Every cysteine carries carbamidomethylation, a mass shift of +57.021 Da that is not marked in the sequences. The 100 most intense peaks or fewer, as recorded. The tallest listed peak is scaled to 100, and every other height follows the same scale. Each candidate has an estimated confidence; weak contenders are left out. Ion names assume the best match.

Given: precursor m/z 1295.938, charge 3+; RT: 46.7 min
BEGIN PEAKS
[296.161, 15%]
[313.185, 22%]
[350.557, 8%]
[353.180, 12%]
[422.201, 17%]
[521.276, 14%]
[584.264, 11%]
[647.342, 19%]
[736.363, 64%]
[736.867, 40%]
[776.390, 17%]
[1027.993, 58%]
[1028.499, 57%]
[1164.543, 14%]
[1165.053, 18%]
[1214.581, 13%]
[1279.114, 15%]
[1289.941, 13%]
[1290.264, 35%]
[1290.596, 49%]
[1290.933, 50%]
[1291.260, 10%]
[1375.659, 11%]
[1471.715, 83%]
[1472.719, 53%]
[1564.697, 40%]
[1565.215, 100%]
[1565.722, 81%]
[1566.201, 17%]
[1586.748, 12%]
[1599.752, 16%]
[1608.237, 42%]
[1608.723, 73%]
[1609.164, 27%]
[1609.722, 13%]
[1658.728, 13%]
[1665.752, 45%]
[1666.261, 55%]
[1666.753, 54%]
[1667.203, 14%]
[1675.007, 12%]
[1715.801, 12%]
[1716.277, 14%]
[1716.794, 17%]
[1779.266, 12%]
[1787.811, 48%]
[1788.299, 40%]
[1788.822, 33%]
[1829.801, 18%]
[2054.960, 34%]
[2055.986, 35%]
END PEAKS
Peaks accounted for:
mz,ion
647.342,y6
776.390,y7 +E
1164.543,y10 +CLD
1471.715,y13 +PPL
736.363,y13++
1829.801,y16 +DEN
2054.960,y18 +PK
1027.993,y18++
1564.697,y27++
1608.237,y28++ +S
1665.752,y29++ +D
313.185,b3 +QAI
1599.752,y28-NH3++
296.161,b3-NH3
353.180,b4-NH3
1289.941,parent-H2O+++
1290.264,parent-NH3+++
584.264,int. PKDEN
736.867,y13++ isotope
1028.499,y18++ isotope
1290.596,parent-NH3+++ isotope
1290.933,parent-NH3+++ 2nd isotope
1291.260,parent-NH3+++ 3rd isotope
1472.719,y13 isotope
1666.261,y29++ isotope
1666.753,y29++ 2nd isotope
Leading candidate: QAIGSVDSPCSEVEVCLPKDENPPLCLDESGQISR [0.90]
Mods: only the fixed ones | Theoretical neutral mass: 3884.7867 Da | Intensity explained: 58% | Backbone bonds with an ion: 10 of 34 | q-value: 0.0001 | Source protein: Micronemal protein 1 (MIC1, O00834) | Protein positions: 227-261 | Order not shown by the fragments: Q1-I3, G4-V6, P9-L17, P18-K19, D20-N22, P23-L25, C26-D28, S30-R35

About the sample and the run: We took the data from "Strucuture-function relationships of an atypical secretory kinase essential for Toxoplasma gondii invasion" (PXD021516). The sample derives from Toxoplasma gondii GT1. The digest was prepared with trypsin. The instrument in this experiment was Q Exactive Plus.